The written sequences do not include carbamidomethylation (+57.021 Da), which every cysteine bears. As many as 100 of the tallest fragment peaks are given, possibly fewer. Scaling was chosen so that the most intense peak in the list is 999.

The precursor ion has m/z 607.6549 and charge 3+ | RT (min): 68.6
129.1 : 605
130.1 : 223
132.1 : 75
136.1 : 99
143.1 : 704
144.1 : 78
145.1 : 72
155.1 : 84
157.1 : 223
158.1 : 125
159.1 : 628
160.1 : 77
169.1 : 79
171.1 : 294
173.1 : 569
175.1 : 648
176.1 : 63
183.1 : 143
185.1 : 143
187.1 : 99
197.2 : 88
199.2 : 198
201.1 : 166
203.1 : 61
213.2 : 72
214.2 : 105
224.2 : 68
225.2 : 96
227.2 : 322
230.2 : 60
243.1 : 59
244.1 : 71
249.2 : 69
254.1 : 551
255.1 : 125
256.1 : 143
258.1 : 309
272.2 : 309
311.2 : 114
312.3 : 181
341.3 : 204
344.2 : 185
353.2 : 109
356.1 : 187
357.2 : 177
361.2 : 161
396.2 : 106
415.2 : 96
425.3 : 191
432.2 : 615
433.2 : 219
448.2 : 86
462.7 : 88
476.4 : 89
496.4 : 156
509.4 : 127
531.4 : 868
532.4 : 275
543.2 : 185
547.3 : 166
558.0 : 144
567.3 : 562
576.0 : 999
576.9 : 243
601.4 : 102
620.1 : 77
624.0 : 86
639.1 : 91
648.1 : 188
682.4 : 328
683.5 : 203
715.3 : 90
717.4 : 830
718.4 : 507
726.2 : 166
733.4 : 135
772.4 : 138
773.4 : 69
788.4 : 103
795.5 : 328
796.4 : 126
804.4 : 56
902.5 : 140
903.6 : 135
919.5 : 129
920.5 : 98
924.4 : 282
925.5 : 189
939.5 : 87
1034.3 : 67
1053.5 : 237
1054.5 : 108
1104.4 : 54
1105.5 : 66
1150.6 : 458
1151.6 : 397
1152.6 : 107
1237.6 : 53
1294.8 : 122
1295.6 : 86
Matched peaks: y1 +R = 175.1; y2 +H = 312.3; y3 +L = 425.3; y3++ = 213.2; y5 +AA = 567.3; y6 +D = 682.4; y7 +L = 795.5; y8 +E = 924.4; y8++ = 462.7; y9 +E = 1053.5; y10 +P = 1150.6; y10++ = 576.0; y11 +S = 1237.6; y12++ +G = 648.1; y12+++ = 432.2; y14++ +GV = 726.2; b2 +GI = 171.1; b3 +T = 272.2; b3-H2O = 254.1; b4-H2O = 353.2; b6-H2O = 509.4; a2 = 143.1; a3 = 244.1; y1-H2O or y2++ = 157.1; y7 iso1 = 796.4; y8 iso1 = 925.5; y9 iso1 = 1054.5; y10 iso1 = 1151.6
Likeliest peptide: GITVGVGSPEELDAALHR
Match confidence: high, 99%
Monoisotopic mass: 1819.9428 Da | Error: +0.0 ppm | Explained intensity: 41% | Neutral mass: 1819.943 Da

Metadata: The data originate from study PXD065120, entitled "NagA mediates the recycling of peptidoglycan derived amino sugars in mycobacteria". The analysed material came from Mycolicibacterium smegmatis. Sample details: material: whole cells; medium: Middlebrook 7H9; time: mid-exponential phase (OD600 0.8); genotype: wild type. The protease used was trypsin. Data were collected on Orbitrap Fusion. Fragment masses are of low resolution, good to about 0.5 m/z.